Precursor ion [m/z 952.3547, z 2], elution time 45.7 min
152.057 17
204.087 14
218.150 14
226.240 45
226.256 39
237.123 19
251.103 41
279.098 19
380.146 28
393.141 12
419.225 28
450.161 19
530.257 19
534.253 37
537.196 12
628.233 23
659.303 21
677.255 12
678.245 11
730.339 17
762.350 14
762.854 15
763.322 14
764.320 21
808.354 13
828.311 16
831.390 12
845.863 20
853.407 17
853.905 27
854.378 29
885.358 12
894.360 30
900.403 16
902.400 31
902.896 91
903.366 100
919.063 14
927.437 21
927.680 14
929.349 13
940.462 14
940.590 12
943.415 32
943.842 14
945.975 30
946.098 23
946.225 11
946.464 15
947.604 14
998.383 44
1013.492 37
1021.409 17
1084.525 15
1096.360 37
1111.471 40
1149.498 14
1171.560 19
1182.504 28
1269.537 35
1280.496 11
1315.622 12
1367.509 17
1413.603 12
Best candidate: DYNGSSALS[+79.9663]TAES[+79.9663]ENAK, probability 0.95
Mass error: +1.4 ppm; Share of listed intensity explained: 44%; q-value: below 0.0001; Measured neutral mass: 1902.695 Da; Residues whose order the peaks leave open: D1-Y2, A7-L8, A11-E12, S13-N15, A16-K17
Ion assignments:
152.057 17 ?
204.087 14 ?
218.150 14 y(2)
226.240 45 ?
226.256 39 ?
237.123 19 ?
251.103 41 a(2)
279.098 19 b(2)
380.146 28 ?
393.141 12 b(3)
419.225 28 ?
450.161 19 b(4)
530.257 19 y(5)-H3PO4
534.253 37 ?
537.196 12 b(5)
628.233 23 y(5)
659.303 21 y(6)-H3PO4
677.255 12 b(7)-H2O
678.245 11 b(7)-NH3
730.339 17 y(7)-H3PO4
762.350 14 ?
762.854 15 ?
763.322 14 ?
764.320 21 y(15)-H3PO4++
808.354 13 b(8)
828.311 16 y(7)
831.390 12 y(8)-H3PO4
845.863 20 y(16)-H3PO4++
853.407 17 ?
853.905 27 ?
854.378 29 ?
885.358 12 ?
894.360 30 ?
900.403 16 ?
902.400 31 ?
902.896 91 ?
903.366 100 precursor-H3PO4++
919.063 14 ?
927.437 21 ?
927.680 14 ?
929.349 13 y(8)
940.462 14 ?
940.590 12 ?
943.415 32 ?
943.842 14 precursor-NH3++
945.975 30 ?
946.098 23 ?
946.225 11 ?
946.464 15 ?
947.604 14 ?
998.383 44 y(9)-H3PO4
1013.492 37 ?
1021.409 17 ?
1084.525 15 ?
1096.360 37 y(9)
1111.471 40 y(10)-H3PO4
1149.498 14 ?
1171.560 19 ?
1182.504 28 y(11)-H3PO4
1269.537 35 y(12)-H3PO4
1280.496 11 y(11)
1315.622 12 ?
1367.509 17 y(12)
1413.603 12 y(14)-H3PO4

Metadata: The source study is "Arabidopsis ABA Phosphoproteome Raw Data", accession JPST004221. The sample material stems from Arabidopsis thaliana. Recorded for this sample: strain: Col-0; genotype: wild type; material: shoot; treatment: abscisic acid (ABA); dose: 50 µM; time: 90 min; extract: phosphopeptide enrichment (HAMMOC). Digestion: trypsin. Setup: Q Exactive, HCD.